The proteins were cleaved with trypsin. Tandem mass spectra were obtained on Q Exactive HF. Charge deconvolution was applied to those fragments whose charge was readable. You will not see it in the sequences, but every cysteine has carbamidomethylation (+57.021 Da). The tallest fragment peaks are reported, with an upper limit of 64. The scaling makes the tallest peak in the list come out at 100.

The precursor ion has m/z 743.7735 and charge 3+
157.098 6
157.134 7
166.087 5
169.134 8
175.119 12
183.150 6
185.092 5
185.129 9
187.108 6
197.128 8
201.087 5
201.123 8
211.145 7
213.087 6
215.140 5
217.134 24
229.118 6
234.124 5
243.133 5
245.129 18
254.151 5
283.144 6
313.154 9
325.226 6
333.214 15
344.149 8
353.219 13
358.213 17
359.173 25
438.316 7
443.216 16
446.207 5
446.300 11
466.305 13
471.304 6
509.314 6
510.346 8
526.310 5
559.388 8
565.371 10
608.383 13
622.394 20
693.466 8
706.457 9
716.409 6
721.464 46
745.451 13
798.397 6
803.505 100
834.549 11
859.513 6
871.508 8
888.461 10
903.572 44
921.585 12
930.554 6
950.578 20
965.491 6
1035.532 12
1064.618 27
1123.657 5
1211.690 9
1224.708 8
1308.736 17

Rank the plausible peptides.
LPVGVVGVISPFNFPFLLSVK
ID confidence: 0.99

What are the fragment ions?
{"333.21": "y3", "446.30": "y4", "559.39": "y5", "706.46": "y6", "803.51": "y7", "950.58": "y8", "1064.62": "y9", "1211.69": "y10", "1308.74": "y11", "211.15": "b2", "466.31": "b5", "565.37": "b6", "622.39": "b7", "721.46": "b8", "834.55": "b9", "921.59": "b10", "215.14": "y4-17^2", "903.57": "b10-18", "183.15": "a2", "693.47": "a8", "157.10": "internal VG", "169.13": "internal PV-28", "185.09": "internal SP", "187.11": "internal SV", "197.13": "internal PV", "201.12": "internal IS", "217.13": "internal PF-28", "245.13": "internal PF", "254.15": "internal PVG", "353.22": "internal PVGV", "358.21": "internal PFL", "359.17": "internal PFN", "446.21": "internal SPFN", "509.31": "internal PVGVVG"}

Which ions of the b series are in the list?
b2, b5, b6, b7, b8, b9 and b10.

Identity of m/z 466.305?
Ion b5 is the peak at m/z 466.305: the first 5 residues (LPVGV), charge 1+.

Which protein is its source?
Aldehyde dehydrogenase YfmT (yfmT, A0ABY3Z0V0), residues 142 to 162.

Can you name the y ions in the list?
y3, y4, y5, y6, y7, y8, y9, y10 and y11.